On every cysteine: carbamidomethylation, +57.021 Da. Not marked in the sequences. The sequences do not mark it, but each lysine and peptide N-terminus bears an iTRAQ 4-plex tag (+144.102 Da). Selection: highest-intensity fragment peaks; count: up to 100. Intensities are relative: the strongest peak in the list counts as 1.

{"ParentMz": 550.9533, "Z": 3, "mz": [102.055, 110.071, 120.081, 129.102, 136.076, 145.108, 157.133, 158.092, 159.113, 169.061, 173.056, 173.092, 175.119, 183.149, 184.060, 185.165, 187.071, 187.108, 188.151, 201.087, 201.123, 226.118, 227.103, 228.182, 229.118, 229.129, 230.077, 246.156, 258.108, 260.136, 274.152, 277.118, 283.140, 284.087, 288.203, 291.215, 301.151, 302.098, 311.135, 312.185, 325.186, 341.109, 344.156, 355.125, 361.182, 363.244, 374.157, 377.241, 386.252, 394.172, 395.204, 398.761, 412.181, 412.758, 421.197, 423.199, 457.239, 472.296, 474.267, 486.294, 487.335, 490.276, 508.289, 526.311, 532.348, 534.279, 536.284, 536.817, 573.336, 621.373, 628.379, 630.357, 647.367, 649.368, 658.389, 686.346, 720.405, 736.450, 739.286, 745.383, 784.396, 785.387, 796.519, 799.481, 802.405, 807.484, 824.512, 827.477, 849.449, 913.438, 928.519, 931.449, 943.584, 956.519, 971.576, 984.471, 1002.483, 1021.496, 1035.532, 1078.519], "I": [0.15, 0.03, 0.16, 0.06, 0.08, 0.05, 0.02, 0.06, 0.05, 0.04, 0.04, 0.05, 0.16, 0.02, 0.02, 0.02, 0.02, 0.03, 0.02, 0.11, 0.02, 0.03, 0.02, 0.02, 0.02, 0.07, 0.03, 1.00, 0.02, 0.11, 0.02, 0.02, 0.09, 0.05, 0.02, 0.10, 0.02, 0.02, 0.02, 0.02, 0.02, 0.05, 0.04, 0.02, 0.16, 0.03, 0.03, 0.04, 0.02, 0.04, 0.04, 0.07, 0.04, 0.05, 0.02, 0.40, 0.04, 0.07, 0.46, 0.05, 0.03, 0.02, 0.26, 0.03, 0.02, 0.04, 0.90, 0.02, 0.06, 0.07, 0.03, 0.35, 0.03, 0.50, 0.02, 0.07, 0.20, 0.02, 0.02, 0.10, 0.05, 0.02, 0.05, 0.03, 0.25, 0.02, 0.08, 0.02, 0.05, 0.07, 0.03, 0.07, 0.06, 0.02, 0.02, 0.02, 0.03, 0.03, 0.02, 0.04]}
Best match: DYLLAEGDGVLDAR
Confidence: near certain
Formula: C69[13C]3H115N18[15N]O25 | Error: -0.1 ppm | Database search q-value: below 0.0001 | Source protein: Profilin-3 (Pfn3, Q9DAD6) | Location: 76-89 | Taxon: Mus musculus | Observed mass: 1649.838 Da | Residues the ladder does not order: none
Assignments: y1 at 175.119, y2 at 246.156, y3 at 361.182, y4 at 474.267, y5 at 573.336, y6 at 630.357, y7 at 745.383, y8 at 802.405, y9 at 931.449, y10 at 1002.483, b1 at 260.136, b2 at 423.199, b3 at 536.284, b4 at 649.368, b5 at 720.405, b6 at 849.449, b8 at 1021.496, b9 at 1078.519, y1-NH3 at 158.092, y2-NH3 at 229.129, y3-NH3 at 344.156, y4-NH3 at 457.239, y8-H2O at 784.396, y9-H2O at 913.438, y10-H2O at 984.471, a2 at 395.204, a3 at 508.289, a4 at 621.373, internal-EG-H2O at 169.061, internal-GD at 173.056, internal-AE-CO at 173.092, internal-EG at 187.071, internal-AE at 201.087, internal-LD-CO at 201.123, internal-LD at 229.118, internal-GDG at 230.077, internal-AEG at 258.108, internal-EGD-H2O at 284.087, internal-EGD at 302.098, imm. E at 102.055, imm. Y at 136.076, whole tag at 145.108

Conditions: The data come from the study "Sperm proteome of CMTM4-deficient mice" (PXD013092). Source organism: Mus musculus. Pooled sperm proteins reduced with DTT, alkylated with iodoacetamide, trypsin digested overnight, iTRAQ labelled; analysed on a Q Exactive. Recorded for this sample: material: sperm; itraq mix: Cmtm4 knockout and wild type. The protease here was trypsin. Acquired on Q Exactive.